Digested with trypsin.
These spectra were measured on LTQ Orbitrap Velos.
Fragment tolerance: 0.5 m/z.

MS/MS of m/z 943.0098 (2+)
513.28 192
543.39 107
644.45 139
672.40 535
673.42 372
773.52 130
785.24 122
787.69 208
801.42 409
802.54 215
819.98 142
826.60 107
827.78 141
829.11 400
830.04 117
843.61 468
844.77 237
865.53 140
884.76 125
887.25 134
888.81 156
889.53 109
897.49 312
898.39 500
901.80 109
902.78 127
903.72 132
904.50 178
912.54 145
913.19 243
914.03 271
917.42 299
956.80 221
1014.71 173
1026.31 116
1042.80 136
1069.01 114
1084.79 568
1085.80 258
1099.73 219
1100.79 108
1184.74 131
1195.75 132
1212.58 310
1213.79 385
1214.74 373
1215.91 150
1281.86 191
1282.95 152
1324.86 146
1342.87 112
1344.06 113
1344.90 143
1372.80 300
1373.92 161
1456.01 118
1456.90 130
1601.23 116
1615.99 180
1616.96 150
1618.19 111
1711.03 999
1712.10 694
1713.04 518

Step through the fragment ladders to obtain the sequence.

At charge 2+, a precursor m/z of 943.0098 gives a neutral mass of 1884.005 Da.

y series | from C-terminus | start H2O + H+ (19.018):
y ion 513.28: +494.26 = a gap, not read here
y ion 843.61: +330.33 = a gap, not read here
y ion 956.80: +113.19 = L/I
y ion 1084.79: +127.99 = K/Q
y ion 1213.79: +129.00 = E
y ion 1342.87: +129.08 = E
y ion 1456.01: +113.14 = L/I
y ion 1615.99: +159.98 = C(+57.02)
Delta (MH+ - last y): 269.02 = possibly L/I + R (order not shown)

b fragments, read from the N-terminus, starting with one proton (1.007):
b ion 543.39: +542.38 = a gap, not read here
b ion 672.40: +129.01 = E
b ion 801.42: +129.02 = E
b ion 1042.80: +241.38 = possibly K/Q + L/I (order not shown)
b ion 1099.73: +56.93 = G
b ion 1212.58: +112.85 = L/I
b ion 1372.80: +160.22 = C(+57.02)
b ion 1711.03: +338.23 = a gap, not read here
From: last b ion; to: whole peptide (MH+ - H2O); difference: 155.97 = R

Result: <gap 269.02>C(+57.02)LEE(K/Q)LGLC(+57.02)<gap 338.23>R, incomplete where a mass is shown. L = Leu or Ile.

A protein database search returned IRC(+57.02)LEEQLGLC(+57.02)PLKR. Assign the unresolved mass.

Gap 269.02 -> IR (269.185)
Gap 338.23 -> PLK (338.232)
The whole peptide comes to 1884.007 Da, against 1884.005 measured.

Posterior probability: 0.99
Fragment ions:
- 1711.03: b14
- 1712.10: b14 13C
- 1084.79: y9
- 672.40: b5
- 843.61: y7
- 801.42: b6
- 1213.79: y10
- 1212.58: b10
- 1372.80: b11
- 1085.80: y9 13C
- 844.77: y7 13C
- 956.80: y8
- 1099.73: b9
- 802.54: b6 13C
- 513.28: y4
- 1615.99: y13
- 1373.92: b11 13C
- 1616.96: y13 13C
- 1324.86: y11-H2O
- 912.54: b7-NH3
- 644.45: a5
- 1042.80: b8
- 1195.75: b10-NH3 or y10-H2O
- 1456.90: y12 13C
- 773.52: a6
- 1456.01: y12
- 1344.06: y11 13C
- 1342.87: y11
- 1100.79: b9 13C
- 543.39: b4
- 826.60: y7-NH3